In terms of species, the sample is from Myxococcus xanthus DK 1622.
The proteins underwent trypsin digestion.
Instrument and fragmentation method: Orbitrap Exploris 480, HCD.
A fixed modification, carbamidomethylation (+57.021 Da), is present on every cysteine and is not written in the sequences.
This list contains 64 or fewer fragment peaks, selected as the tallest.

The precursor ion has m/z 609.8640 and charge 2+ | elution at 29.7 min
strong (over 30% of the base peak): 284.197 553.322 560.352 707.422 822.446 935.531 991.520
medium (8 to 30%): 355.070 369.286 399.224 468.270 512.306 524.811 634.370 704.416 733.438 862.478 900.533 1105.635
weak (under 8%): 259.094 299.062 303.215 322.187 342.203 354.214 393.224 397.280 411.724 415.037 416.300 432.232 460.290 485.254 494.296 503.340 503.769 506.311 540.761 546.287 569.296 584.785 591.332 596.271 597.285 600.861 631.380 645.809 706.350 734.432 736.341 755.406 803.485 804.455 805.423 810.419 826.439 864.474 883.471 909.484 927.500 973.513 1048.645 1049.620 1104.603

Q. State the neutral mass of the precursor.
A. M = (m/z − 1.00728) × 2 = 1217.713 Da.

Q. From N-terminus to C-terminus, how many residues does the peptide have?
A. 11 residues.

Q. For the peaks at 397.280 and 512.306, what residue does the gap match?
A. The separation is 115.026, consistent with aspartate (D) at residue mass 115.027.

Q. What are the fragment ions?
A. 303.215 = y2 +KR, 416.300 = y3 +I, 560.352 = y5 +GS, 707.422 = y6 +F, 354.214 = y6++, 822.446 = y7 +D, 411.724 = y7++, 935.531 = y8 +L, 468.270 = y8++, 524.811 = y9++ +L, 1105.635 = y10 +G, 553.322 = y10++, 284.197 = b3 +LGL, 397.280 = b4 +L, 512.306 = b5 +D, 805.423 = y7-NH3, 494.296 = b5-H2O, 369.286 = a4, 600.861 = parent-H2O++, 342.203 = int LLD, 399.224 = int GLLD

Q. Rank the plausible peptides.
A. LGLLDFGSIKR (almost certain, 99%)
Probably mixed in: LIEEVQLAFR (2+, m/z 609.35): 322.187 = y2, 393.224 = y3, 506.311 = y4, 634.370 = y5, 733.438 = y6, 862.478 = y7, 991.520 = y8, 1104.603 = y9